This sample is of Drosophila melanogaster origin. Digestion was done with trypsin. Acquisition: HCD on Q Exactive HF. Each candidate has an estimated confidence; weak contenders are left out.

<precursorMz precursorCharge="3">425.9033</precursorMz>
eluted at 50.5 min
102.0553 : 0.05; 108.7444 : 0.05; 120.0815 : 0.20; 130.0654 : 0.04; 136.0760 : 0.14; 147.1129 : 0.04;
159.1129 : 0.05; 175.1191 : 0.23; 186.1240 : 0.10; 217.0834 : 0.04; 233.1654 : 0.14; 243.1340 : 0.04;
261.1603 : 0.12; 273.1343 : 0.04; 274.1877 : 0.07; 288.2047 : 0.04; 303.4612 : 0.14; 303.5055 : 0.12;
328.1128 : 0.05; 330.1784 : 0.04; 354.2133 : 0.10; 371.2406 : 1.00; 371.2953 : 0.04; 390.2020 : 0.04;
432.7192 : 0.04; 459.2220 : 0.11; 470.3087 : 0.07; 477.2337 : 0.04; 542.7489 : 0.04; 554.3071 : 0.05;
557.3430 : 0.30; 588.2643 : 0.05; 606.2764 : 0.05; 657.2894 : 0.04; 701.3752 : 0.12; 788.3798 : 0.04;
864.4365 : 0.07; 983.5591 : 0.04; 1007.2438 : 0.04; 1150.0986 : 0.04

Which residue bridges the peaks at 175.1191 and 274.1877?
Peak-to-peak difference 99.0686; matches valine (V), residue mass 99.0684.

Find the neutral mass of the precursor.
By the relation M = (m/z − 1.00728) × 3, M is 1274.688 Da.

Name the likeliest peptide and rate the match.
1) FLESELSVPVR | 0.99

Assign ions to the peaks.
E immonium = 102.0553; F immonium = 120.0815; y1 = 175.1191; y3(2+) = 186.1240; int. ES = 217.0834; a2 = 233.1654; int. LE = 243.1340; b2 = 261.1603; y2 = 274.1877; y3-NH3 = 354.2133; y3 = 371.2406; b3 = 390.2020; b4-H2O = 459.2220; y4 = 470.3087; b4 = 477.2337; y5 = 557.3430; b5-H2O = 588.2643; b5 = 606.2764; b7-H2O = 788.3798

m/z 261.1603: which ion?
The ion at m/z 261.1603 is b2, corresponding to the first 2 residues (FL), charge 1+.

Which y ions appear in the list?
y1, y2, y3, y4 and y5.

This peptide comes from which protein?
Adenylosuccinate synthetase (CG17273-RA, F0JAP3), residues 441 to 451.